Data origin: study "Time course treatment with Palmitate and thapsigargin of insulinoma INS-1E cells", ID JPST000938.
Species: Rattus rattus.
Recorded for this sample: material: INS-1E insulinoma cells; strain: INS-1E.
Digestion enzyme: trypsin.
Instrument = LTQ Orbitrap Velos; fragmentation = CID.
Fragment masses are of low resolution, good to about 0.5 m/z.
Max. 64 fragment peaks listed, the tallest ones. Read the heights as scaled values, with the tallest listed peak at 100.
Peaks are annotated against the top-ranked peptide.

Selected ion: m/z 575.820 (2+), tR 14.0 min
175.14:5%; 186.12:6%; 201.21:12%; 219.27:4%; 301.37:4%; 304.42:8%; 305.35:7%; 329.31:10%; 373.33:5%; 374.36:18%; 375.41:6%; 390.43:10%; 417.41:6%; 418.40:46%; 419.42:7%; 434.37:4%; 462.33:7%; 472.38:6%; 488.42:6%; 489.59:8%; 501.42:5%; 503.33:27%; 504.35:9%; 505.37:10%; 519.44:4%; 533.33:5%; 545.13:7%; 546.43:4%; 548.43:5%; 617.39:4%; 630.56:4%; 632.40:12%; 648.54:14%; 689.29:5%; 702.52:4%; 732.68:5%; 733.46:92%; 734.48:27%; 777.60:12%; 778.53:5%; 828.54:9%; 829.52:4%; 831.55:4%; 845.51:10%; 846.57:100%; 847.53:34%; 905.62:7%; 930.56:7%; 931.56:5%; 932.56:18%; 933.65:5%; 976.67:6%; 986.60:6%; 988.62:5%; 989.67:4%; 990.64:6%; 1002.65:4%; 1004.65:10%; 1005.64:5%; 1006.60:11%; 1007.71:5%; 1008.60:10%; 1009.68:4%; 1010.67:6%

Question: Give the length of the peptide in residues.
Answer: Number of residues: 7.

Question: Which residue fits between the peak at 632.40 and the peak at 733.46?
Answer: Gap 101.06: threonine (T), residue mass 101.05.

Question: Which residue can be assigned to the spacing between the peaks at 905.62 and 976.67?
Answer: Peak-to-peak difference 71.05; matches alanine (A), residue mass 71.04.

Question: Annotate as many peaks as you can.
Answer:
- 733.46: y6
- 418.40: b1
- 503.33: y4
- 734.48: y6 M+1
- 374.36: y3
- 648.54: b3
- 777.60: b4
- 632.40: y5
- 390.43: a1
- 504.35: y4 M+1
- 905.62: b5
- 419.42: b1 M+1
- 976.67: b6
- 375.41: y3 M+1
- 501.42: b2-H2O
- 778.53: b4 M+1
- 175.14: y1
- 630.56: b3-H2O
- 519.44: b2

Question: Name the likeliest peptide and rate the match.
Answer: [+304.2054]-ITEEQAR
Match probability: 0.99

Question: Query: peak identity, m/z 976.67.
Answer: The peak at m/z 976.67 belongs to b6, i.e. the first 6 residues (ITEEQA), charge 1+.